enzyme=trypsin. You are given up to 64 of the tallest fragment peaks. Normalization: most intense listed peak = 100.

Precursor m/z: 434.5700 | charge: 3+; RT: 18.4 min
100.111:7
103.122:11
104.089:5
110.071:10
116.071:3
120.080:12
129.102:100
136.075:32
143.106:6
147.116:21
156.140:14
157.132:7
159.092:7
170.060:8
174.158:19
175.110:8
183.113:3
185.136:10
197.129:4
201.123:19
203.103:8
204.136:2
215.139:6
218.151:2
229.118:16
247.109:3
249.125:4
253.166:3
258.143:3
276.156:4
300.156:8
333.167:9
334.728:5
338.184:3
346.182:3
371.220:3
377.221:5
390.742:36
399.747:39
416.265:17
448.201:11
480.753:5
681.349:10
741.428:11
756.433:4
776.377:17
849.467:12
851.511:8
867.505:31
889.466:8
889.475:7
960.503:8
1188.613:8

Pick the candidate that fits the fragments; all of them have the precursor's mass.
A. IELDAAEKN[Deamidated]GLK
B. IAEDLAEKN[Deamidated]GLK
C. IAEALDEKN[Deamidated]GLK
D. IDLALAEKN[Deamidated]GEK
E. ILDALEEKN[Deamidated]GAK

Answer: D

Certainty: good
Annotation: y1-H2O at 129.102, y1 at 147.116, a2 at 201.123, b2 at 229.118, y2-H2O at 258.143, y2 at 276.156, y4 at 448.201, y9^2 at 480.753, y7 at 776.377, y8 at 889.466, y9 at 960.503, y11 at 1188.613